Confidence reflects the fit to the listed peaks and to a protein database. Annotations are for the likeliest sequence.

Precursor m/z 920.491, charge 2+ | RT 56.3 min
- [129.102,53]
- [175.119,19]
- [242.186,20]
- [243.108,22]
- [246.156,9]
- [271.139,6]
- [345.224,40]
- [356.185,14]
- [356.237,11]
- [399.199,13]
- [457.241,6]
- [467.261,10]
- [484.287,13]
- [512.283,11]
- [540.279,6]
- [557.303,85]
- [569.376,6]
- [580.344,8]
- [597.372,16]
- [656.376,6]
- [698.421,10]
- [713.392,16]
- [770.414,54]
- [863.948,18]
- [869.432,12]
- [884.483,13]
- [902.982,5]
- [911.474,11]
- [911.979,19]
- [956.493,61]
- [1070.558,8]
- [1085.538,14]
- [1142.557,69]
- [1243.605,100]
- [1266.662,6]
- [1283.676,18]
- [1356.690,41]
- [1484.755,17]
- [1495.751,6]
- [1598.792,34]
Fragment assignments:
ion	m/z
y1 +R	175.119
y2 +A	246.156
y3 +V	345.224
y5 +PD	557.303
y6 +V	656.376
y7 +G	713.392
y8 +G	770.414
y9 +W	956.493
y10 +E	1085.538
y11 +G	1142.557
y12 +T	1243.605
y13 +L	1356.690
y14 +Q	1484.755
y15 +N	1598.792
y16^2+ +K	863.948
b2 +IK	242.186
b4 +NQ	484.287
b5 +L	597.372
b6 +T	698.421
b8 +GE	884.483
b9 +W	1070.558
b12 +GGV	1283.676
b14 +PD	1495.751
y5-17	540.279
b4-17	467.261
b5-17	580.344
a5	569.376
precursor-17^2+	911.979
int. NQ	243.108
int. NQLT	457.241
Best candidate: IKNQLTGEWGGVPDVAR
P(correct): 99%
Not ruled out: -
Mods: none; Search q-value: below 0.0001; From protein: Aconitate hydratase, mitochondrial (A0A7M7IW42); Position in protein: 638-654; Organism: Nasonia vitripennis

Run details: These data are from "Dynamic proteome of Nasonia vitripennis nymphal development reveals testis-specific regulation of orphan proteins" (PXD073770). organism=Nasonia vitripennis. Enzyme: trypsin. Data acquired on Q Exactive HF.